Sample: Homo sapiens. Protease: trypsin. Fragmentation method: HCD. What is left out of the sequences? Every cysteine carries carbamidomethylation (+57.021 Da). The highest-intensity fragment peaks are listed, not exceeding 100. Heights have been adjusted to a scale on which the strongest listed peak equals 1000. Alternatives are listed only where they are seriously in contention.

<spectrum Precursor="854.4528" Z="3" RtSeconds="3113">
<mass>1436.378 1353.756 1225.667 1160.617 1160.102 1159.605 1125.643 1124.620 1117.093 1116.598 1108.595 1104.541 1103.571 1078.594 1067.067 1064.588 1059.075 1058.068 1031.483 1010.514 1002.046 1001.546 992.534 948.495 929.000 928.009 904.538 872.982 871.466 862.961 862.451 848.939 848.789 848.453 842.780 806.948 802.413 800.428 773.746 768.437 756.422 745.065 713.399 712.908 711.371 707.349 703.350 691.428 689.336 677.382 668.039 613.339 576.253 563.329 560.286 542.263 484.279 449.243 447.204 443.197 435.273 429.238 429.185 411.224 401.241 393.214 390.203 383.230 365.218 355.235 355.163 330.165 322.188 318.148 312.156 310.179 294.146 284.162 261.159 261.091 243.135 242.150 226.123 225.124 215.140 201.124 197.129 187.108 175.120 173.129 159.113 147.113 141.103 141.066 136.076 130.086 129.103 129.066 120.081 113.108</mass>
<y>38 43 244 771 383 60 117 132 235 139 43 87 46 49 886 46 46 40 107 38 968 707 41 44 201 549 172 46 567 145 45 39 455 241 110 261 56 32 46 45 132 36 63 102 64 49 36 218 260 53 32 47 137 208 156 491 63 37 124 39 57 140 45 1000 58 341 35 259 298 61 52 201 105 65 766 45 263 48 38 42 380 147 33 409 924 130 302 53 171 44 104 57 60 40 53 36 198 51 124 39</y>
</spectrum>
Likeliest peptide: ELSVMFIETSAKTGYNVKQLFR, 0.99
Modified residues: none; Elemental formula: C116H185N29O34S; Calculated monoisotopic mass: 2560.3359 Da; Cleavages seen: 18 of 21; Protein: Ras-related protein Rab-6B (RAB6B, Q9NRW1); Observed mass: 2560.337 Da; Stretches of unproven order: E1-L2, G14-Y15, N16-V17
Fragment annotation:
| m/z | ion |
|---|---|
| 120.081 | imm. F |
| 136.076 | imm. Y |
| 159.113 | SV-CO internal |
| 173.129 | LS-CO internal |
| 175.120 | y1 |
| 187.108 | SV internal |
| 201.124 | LS internal |
| 215.140 | a2 |
| 225.124 | b2-H2O |
| 242.150 | QL internal |
| 243.135 | b2 |
| 261.159 | FI internal |
| 312.156 | b3-H2O |
| 318.148 | SVM internal |
| 322.188 | y2 |
| 330.165 | b3 |
| 390.203 | FIE internal |
| 401.241 | a4 |
| 411.224 | b4-H2O |
| 429.238 | b4 |
| 435.273 | y3 |
| 542.263 | b5-H2O |
| 563.329 | y4 |
| 613.339 | y10 2+ |
| 677.382 | y11 2+ |
| 689.336 | b6-H2O |
| 691.428 | y5 |
| 707.349 | b6 |
| 712.908 | y12 2+ |
| 756.422 | y13 2+ |
| 773.746 | y20 3+ |
| 802.413 | b7-H2O |
| 806.948 | y14 2+ |
| 848.453 | parent-H2O 3+ |
| 848.789 | parent-NH3 3+ |
| 862.451 | y15-H2O 2+ |
| 862.961 | y15-NH3 2+ |
| 871.466 | y15 2+ |
| 904.538 | y7 |
| 928.009 | y16 2+ |
| 992.534 | y17-H2O 2+ |
| 1001.546 | y17 2+ |
| 1002.046 | y17 2+ 13C |
| 1058.068 | y18-H2O 2+ |
| 1067.067 | y18 2+ |
| 1116.598 | y19 2+ |
| 1117.093 | y19 2+ 13C |
| 1124.620 | y9 |
| 1160.102 | y20 2+ |
| 1225.667 | y10 |
| 1353.756 | y11 |